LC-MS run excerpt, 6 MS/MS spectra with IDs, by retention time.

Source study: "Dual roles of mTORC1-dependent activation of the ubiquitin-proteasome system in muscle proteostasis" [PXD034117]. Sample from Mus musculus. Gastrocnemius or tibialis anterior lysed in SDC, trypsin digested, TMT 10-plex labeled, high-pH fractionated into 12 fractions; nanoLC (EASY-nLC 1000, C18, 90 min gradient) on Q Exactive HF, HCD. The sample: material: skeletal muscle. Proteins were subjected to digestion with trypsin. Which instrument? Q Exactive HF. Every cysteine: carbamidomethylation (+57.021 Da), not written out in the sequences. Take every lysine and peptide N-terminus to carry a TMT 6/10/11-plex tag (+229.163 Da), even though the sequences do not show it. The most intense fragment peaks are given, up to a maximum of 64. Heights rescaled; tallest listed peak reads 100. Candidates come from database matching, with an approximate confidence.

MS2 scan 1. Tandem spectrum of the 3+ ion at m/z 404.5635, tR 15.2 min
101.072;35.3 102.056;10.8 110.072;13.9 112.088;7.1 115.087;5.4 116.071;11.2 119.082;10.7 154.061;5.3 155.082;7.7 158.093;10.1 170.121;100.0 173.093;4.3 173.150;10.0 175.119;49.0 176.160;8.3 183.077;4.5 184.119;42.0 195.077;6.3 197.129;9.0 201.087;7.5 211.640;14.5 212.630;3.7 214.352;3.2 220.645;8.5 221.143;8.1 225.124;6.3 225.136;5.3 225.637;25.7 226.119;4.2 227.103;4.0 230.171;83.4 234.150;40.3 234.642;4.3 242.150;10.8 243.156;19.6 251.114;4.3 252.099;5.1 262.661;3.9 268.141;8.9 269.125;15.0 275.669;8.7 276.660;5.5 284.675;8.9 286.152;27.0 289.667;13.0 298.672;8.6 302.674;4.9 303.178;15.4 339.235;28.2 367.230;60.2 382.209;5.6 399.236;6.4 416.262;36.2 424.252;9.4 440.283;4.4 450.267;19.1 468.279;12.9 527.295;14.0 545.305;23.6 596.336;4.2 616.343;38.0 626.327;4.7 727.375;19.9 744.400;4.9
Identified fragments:
101.072 → Q immonium
102.056 → E immonium
110.072 → H immonium
112.088 → R-NH3 immonium
158.093 → y1-NH3
173.093 → int. AE-CO
175.119 → y1
183.077 → int. AE-H2O
184.119 → b1++
201.087 → int. AE
225.637 → b2-H2O++
230.171 → cleaved tag
234.642 → b2++
242.150 → int. LQ
286.152 → y2-NH3
289.667 → b3-H2O++
298.672 → b3++
303.178 → y2
339.235 → a1
367.230 → b1
399.236 → y3-NH3
416.262 → y3
440.283 → a2
450.267 → b2-H2O
468.279 → b2
527.295 → y4-H2O
545.305 → y4
596.336 → b3
616.343 → y5
727.375 → y6-NH3
744.400 → y6
Peptide call: HTQAELQR (secure, 99%)
Modified residues: only the fixed ones
Chemical formula: C48[13C]4H87N16[15N]O16
Theoretical neutral mass: 1210.6621 Da
Mass error: +5.4 ppm

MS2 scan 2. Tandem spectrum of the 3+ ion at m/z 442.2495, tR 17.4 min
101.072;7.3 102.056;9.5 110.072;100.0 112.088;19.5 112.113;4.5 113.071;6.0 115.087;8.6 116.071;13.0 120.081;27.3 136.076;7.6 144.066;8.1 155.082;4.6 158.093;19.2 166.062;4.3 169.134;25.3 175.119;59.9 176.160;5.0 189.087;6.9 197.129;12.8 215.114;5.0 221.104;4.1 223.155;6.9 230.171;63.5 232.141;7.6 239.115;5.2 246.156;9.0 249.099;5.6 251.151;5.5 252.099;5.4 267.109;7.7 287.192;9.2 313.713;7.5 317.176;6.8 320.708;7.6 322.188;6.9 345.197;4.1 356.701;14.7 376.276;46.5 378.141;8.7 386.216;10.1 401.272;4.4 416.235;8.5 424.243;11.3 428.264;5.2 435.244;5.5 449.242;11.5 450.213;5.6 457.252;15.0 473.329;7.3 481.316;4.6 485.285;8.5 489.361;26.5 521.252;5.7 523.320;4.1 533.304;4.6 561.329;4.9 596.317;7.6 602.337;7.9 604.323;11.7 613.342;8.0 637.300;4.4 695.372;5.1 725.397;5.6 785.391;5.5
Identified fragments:
101.072 → Q immonium
112.088 → R-NH3 immonium
158.093 → y1-NH3
175.119 → y1
215.114 → y2-NH3
230.171 → cleaved tag
232.141 → y2
287.192 → b1
356.701 → b5++
428.264 → y4
449.242 → b7++
485.285 → y5
523.320 → b3-NH3
596.317 → y6-NH3
613.342 → y6
695.372 → b5-NH3
785.391 → y8
Peptide call: GPRGDQGPVGR (secure, 99%)
Modified residues: only the fixed ones
Chemical formula: C52[13C]4H94N19[15N]O17
Theoretical neutral mass: 1323.7210 Da
Mass error: +4.2 ppm

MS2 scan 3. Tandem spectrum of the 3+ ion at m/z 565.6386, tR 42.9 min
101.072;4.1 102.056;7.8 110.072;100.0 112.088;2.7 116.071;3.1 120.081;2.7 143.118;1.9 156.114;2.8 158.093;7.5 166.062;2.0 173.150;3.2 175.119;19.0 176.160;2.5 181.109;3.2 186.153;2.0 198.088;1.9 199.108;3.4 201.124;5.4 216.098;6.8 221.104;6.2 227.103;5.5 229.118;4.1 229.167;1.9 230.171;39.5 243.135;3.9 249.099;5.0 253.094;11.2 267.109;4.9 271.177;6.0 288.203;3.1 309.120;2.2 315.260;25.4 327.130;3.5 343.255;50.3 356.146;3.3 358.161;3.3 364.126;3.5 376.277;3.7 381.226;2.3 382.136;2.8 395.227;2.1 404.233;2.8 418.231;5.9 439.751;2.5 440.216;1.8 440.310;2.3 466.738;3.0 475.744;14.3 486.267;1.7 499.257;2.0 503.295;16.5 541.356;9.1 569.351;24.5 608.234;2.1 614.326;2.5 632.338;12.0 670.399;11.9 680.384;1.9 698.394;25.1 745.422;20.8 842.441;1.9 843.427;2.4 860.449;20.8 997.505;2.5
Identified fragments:
101.072 → Q immonium
102.056 → E immonium
110.072 → H immonium
112.088 → R-NH3 immonium
158.093 → y1-NH3
175.119 → y1
198.088 → int. SQ-H2O
199.108 → int. PE-CO
201.124 → int. DL-CO
216.098 → int. SQ
227.103 → int. PE
229.118 → int. DL
230.171 → cleaved tag
243.135 → int. LE
249.099 → int. EH-H2O
253.094 → int. HD
267.109 → int. EH
271.177 → y2-NH3
288.203 → y2
315.260 → a1
343.255 → b1
356.146 → int. PEE
358.161 → int. DLE
364.126 → int. EHD-H2O
382.136 → int. EHD
418.231 → b5++
440.310 → b2
466.738 → b6-H2O++
475.744 → b6++
486.267 → y4-NH3
499.257 → y8++
503.295 → y4
541.356 → a3
569.351 → b3
608.234 → int. PEEHD
614.326 → y5-H2O
632.338 → y5
670.399 → a4
680.384 → b4-H2O
698.394 → b4
745.422 → y6
842.441 → y7-H2O
843.427 → y7-NH3
860.449 → y7
997.505 → y8
Peptide call: IPEEHDLESQIR (secure, 99%)
Modified residues: only the fixed ones
Chemical formula: C70[13C]4H120N19[15N]O25
Theoretical neutral mass: 1693.8838 Da
Mass error: +6.0 ppm

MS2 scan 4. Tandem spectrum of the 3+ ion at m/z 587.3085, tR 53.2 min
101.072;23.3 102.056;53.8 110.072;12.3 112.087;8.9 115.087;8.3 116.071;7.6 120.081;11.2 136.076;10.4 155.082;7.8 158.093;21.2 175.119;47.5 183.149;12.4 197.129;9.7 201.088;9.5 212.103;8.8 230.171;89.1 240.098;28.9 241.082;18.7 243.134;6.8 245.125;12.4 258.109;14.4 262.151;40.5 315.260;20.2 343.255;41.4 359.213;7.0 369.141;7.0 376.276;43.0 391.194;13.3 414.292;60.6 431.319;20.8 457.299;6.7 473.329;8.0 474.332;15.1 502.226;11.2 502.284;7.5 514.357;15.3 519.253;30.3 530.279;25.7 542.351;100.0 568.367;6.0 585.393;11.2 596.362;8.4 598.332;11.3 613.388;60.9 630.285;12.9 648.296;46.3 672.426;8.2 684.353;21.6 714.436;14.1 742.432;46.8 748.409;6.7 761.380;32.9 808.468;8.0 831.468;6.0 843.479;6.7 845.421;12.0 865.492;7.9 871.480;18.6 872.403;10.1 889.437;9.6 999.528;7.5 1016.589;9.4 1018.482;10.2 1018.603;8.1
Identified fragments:
101.072 → Q immonium
102.056 → E immonium
112.087 → R-NH3 immonium
158.093 → y1-NH3
175.119 → y1
201.088 → int. AE
230.171 → cleaved tag
240.098 → int. EQ-H2O
243.134 → int. LE
245.125 → y2-NH3
258.109 → int. EQ
262.151 → y2
315.260 → a1
343.255 → b1
391.194 → y3
414.292 → b2
502.226 → y4-NH3
514.357 → a3
519.253 → y4
542.351 → b3
585.393 → a4
596.362 → b4-NH3
613.388 → b4
630.285 → y5-H2O
648.296 → y5
714.436 → a5
742.432 → b5
761.380 → y6
843.479 → a6
871.480 → b6
889.437 → y7
999.528 → b7
1018.482 → y8
Peptide call: LAQAEEQLEQESR (secure, 99%)
Modified residues: only the fixed ones
Chemical formula: C70[13C]4H123N20[15N]O28
Theoretical neutral mass: 1758.8951 Da
Mass error: +4.9 ppm

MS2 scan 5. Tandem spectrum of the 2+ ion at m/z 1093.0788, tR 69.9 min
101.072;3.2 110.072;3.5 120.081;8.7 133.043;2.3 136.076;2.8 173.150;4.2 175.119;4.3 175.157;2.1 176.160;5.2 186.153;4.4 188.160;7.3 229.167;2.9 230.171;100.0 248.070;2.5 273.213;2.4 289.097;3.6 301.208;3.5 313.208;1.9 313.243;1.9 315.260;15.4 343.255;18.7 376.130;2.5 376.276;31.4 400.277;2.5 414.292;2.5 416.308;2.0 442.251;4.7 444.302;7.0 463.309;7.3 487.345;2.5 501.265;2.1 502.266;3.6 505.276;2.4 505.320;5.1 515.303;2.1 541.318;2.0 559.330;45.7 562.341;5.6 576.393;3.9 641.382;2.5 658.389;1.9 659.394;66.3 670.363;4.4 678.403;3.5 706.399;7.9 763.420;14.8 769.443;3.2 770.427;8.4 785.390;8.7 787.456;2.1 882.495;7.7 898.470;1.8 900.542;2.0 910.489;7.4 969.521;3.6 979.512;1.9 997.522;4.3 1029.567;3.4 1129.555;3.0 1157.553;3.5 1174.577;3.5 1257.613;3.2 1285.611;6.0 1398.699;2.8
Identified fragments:
101.072 → Q immonium
120.081 → F immonium
133.043 → C(cam) immonium
230.171 → cleaved tag
248.070 → int. SC
289.097 → int. CQ
315.260 → a1
343.255 → b1
376.130 → int. SCQ
376.276 → y1
416.308 → a2
444.302 → b2
505.320 → y2
541.318 → b3-H2O
559.330 → b3
562.341 → y3
641.382 → y4-H2O
659.394 → y4
678.403 → a4
706.399 → b4
763.420 → b5
769.443 → y5-H2O
770.427 → y5-NH3
787.456 → y5
882.495 → a6
900.542 → y6
910.489 → b6
969.521 → a7
979.512 → b7-H2O
997.522 → b7
1129.555 → a8
1157.553 → b8
1257.613 → a9
1285.611 → b9
1398.699 → b10
Peptide call: LTDFGFSCQLQPGEK (secure, 99%)
Modified residues: only the fixed ones
Chemical formula: C92[13C]8H155N21[15N]2O29S
Theoretical neutral mass: 2184.1291 Da
Mass error: +6.4 ppm

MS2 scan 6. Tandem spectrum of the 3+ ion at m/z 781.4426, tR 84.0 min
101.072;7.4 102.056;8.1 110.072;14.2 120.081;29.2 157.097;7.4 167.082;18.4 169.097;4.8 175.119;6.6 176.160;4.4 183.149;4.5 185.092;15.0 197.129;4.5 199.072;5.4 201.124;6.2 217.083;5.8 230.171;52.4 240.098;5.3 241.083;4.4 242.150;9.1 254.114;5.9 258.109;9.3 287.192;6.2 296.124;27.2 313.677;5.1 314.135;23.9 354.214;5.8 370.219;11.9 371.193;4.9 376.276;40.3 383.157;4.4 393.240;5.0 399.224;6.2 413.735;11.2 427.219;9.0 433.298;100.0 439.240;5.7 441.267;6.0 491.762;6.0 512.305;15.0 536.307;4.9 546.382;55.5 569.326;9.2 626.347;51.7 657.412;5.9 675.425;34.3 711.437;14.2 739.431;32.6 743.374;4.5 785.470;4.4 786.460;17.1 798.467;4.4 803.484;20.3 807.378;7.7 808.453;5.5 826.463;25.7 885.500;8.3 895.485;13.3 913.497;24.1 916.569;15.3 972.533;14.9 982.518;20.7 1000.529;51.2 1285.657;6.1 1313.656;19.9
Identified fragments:
101.072 → Q immonium
102.056 → E immonium
157.097 → int. SP-CO
167.082 → int. SP-H2O
185.092 → int. SP
199.072 → int. SE-H2O
201.124 → int. LS
217.083 → int. SE
230.171 → cleaved tag
240.098 → int. QE-H2O
242.150 → int. LQ
258.109 → int. QE
287.192 → b1
296.124 → int. PSE-H2O
314.135 → int. PSE
371.193 → int. LQE
376.276 → y1
393.240 → y5-H2O++
427.219 → int. PSEI
433.298 → y2
441.267 → b3
512.305 → b4
546.382 → y3
569.326 → b5
626.347 → b6
657.412 → y4-H2O
675.425 → y4
711.437 → a7
739.431 → b7
785.470 → y5-H2O
786.460 → y5-NH3
798.467 → a8
803.484 → y5
808.453 → b8-H2O
826.463 → b8
885.500 → a9
895.485 → b9-H2O
913.497 → b9
916.569 → y6
972.533 → a10
982.518 → b10-H2O
1000.529 → b10
1285.657 → a13
1313.656 → b13
Peptide call: GPGAGGLSSSPSEILQELGK (secure, 99%)
Modified residues: only the fixed ones
Chemical formula: C96[13C]8H174N24[15N]2O34
Theoretical neutral mass: 2341.2895 Da
Mass error: +7.0 ppm